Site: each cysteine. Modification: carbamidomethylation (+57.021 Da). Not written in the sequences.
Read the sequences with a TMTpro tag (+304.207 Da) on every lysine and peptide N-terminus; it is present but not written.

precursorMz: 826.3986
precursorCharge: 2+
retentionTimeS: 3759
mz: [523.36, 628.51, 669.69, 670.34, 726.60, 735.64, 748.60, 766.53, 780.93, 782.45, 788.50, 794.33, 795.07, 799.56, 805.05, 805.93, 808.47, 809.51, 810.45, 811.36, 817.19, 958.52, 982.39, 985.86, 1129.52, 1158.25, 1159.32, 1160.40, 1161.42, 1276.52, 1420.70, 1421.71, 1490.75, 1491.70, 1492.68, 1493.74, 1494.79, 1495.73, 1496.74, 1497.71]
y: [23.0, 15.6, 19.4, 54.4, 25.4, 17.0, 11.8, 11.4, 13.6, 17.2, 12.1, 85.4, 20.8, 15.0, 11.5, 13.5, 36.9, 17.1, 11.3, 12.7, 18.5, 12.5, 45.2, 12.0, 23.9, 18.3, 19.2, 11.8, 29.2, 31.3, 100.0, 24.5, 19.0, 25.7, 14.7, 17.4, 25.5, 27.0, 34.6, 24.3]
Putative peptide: AFFPACYSGDGR
Certainty: 0.90
Modifications: only the fixed ones | Chemical formula: C68[13C]7H107N17[15N]2O21S | Calculated monoisotopic mass: 1650.7785 Da | Share of listed intensity explained: 36% | Cleavages seen: 5 of 11 | Organism: Homo sapiens | Measured neutral mass: 1650.783 Da | Stretches of unproven order: P4-Y7, S8-D10, G11-R12
Interpreted peaks:
523.36 → b2
670.34 → b3
817.19 → prec-H2O²⁺
982.39 → y9
1129.52 → y10
1161.42 → b7
1276.52 → y11
1420.70 → b10
1421.71 → b10 M+1

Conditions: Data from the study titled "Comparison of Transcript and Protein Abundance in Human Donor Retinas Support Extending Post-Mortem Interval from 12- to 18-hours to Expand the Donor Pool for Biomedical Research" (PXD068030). Sample species: Homo sapiens. Conditions of this sample: material: retina (macular punch inferior to fovea); mixed in multiplex: post-mortem interval 12 h and 18 h, 7 donors; fraction: high pH fraction 30% acetonitrile. The digesting enzyme was trypsin. MS instrument: Orbitrap Eclipse | fragmentation: CID. Expect fragment mass errors of up to 0.5 m/z.